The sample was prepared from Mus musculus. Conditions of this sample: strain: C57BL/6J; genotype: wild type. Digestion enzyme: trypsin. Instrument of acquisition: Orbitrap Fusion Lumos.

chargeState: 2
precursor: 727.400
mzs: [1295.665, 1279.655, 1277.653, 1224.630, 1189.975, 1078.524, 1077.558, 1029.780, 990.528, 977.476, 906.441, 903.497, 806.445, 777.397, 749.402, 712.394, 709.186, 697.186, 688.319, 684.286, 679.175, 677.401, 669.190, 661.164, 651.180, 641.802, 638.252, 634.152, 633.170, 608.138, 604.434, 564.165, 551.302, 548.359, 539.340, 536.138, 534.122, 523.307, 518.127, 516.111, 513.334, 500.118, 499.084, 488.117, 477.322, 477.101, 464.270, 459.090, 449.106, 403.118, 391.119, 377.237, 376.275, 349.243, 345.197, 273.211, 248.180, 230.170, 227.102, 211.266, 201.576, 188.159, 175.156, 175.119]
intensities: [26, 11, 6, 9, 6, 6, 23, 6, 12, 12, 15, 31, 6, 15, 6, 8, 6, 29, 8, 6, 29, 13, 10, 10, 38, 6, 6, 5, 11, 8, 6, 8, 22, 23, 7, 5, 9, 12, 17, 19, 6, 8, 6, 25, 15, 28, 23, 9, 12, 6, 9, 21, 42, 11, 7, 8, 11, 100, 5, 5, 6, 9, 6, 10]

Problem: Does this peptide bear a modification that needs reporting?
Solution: Yes. The peptide carries the following: a TMT 6/10/11-plex tag on the N-terminus and a TMT 6/10/11-plex tag on K9.

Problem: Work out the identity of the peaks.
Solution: whole tag = 230.170, y1 = 376.275, y6 = 903.497, b2 = 464.270, y3 = 548.359, y8 = 1077.558, b3 = 551.302, b1 = 377.237, y2 = 477.322, b6 = 906.441, b5 = 777.397, y4 = 677.401, b7 = 977.476, a3 = 523.307, y7 = 990.528, a1 = 349.243, y5 = 806.445, b8 = 1078.524, a5 = 749.402

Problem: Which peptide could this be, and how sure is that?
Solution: (tmt)-FSSPEEATK(tmt)
Confidence in the match: 99%
Other contenders: n/a